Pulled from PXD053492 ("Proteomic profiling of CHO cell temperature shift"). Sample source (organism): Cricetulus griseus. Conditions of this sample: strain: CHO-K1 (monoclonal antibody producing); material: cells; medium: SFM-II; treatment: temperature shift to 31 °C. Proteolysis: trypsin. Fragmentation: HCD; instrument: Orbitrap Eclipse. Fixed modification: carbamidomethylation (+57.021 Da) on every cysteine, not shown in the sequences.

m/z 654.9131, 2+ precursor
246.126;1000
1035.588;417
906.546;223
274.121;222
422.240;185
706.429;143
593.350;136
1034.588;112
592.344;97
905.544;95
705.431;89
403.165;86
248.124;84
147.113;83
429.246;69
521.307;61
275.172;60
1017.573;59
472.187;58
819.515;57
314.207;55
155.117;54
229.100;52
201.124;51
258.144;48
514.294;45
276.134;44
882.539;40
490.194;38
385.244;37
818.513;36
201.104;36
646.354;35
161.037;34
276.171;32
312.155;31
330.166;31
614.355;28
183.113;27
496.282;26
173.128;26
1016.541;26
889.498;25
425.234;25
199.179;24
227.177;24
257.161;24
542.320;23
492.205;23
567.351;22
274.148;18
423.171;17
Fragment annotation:
  147.113 y1
  173.128 a2
  183.113 b2-H2O
  201.124 b2
  314.207 b3
  429.246 y4
  882.539 y9
Possible sequences:
  SIIIAGIVLPNAK [0.90]
Formula: C61H109N15O16
Calculated mass: 1307.8177 Da
Explained intensity: 8%
Backbone bonds with an ion: 5 of 12
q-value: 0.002
Precursor neutral mass: 1307.812 Da
Order not fixed by the main ion series: S1-I2, A5-L9, P10-A12